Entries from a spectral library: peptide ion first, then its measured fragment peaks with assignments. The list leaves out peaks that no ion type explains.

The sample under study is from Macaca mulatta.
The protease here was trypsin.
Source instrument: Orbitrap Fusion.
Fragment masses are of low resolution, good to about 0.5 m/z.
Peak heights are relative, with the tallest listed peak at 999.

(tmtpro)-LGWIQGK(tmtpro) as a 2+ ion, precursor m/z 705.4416
633.4 | 466 a(3)
636.5 | 713 y(3)
661.6 | 409 b(3)
749.5 | 712 y(4)
774.5 | 499 b(4)
902.6 | 293 b(5)
992.7 | 999 y(6)
993.8 | 666 y(6) 13C
Estimated confidence: 0.95

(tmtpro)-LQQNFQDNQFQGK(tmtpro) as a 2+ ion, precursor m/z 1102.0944
418.3 | 210 b(1)
451.3 | 152 y(1)
508.3 | 521 y(2)
546.3 | 258 b(2)
619.3 | 143 y(3)-NH3
636.4 | 263 y(3)
674.4 | 196 b(3)
783.4 | 352 y(4)
788.4 | 190 b(4)
935.4 | 312 b(5)
936.5 | 140 b(5) 13C
1025.5 | 999 y(6)
1026.5 | 444 y(6) 13C
1063.5 | 290 b(6)
1094.1 | 184 precursor-NH3 2+
1140.5 | 288 y(7)
1141.5 | 154 y(7) 13C
1178.5 | 852 b(7)
1179.6 | 743 b(7) 13C
1268.6 | 229 y(8)
1269.6 | 164 y(8) 13C
1292.6 | 176 b(8)
1415.7 | 266 y(9)
1420.6 | 261 b(9)
1421.6 | 244 b(9) 13C
1529.7 | 224 y(10)
1530.8 | 232 y(10) 13C
1567.8 | 245 b(10)
1568.6 | 162 b(10) 13C
1695.7 | 243 b(11)
1785.8 | 193 y(12)
1786.8 | 254 y(12) 13C
Estimated confidence: 0.99